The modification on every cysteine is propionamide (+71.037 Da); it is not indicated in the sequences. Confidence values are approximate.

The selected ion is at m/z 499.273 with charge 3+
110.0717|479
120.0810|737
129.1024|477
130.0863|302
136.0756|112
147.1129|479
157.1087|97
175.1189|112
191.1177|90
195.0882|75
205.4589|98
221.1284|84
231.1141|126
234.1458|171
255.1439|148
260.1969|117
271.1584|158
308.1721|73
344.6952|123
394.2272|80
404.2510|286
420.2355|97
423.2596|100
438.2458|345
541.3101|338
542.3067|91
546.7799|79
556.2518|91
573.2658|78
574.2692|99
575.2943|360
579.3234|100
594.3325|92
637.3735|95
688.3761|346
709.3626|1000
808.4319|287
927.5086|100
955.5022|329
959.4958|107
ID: RPPSVGDVFHGISK
Confidence in the match: 99%
Modifications: none
Theoretical neutral mass: 1494.7943 Da
Intensity explained: 81%
Bond coverage: 10 of 13
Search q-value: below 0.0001
Source protein: Protein FAM193A (FAM193A, P78312)
Organism: Homo sapiens
Assignments: immonium H at 110.07, immonium F at 120.08, y1-H2O+ at 129.10, y1-NH3+ at 130.09, y1+ at 147.11, internal-HG at 195.09, y2+ at 234.15, y5++ at 271.16, internal-HGI at 308.17, y6++ at 344.70, y7++ at 394.23, y4+ at 404.25, b4-H2O+ at 420.24, b4+ at 438.25, y5+ at 541.31, b10++ at 546.78, b11++ at 575.29, b6+ at 594.33, y6+ at 688.38, b7+ at 709.36, b8+ at 808.43, a9+ at 927.51, b9+ at 955.50, y9+ at 959.50

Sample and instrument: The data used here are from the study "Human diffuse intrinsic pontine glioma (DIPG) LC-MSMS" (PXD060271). Species of origin: Homo sapiens. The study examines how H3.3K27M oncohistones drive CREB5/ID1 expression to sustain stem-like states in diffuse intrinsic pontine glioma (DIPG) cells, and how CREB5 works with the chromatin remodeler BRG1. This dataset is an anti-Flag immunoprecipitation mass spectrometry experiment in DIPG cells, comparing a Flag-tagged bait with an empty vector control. Proteolysis was carried out with trypsin. The peptide ions were fragmented by HCD; the mass spectrometer was Q Exactive HF.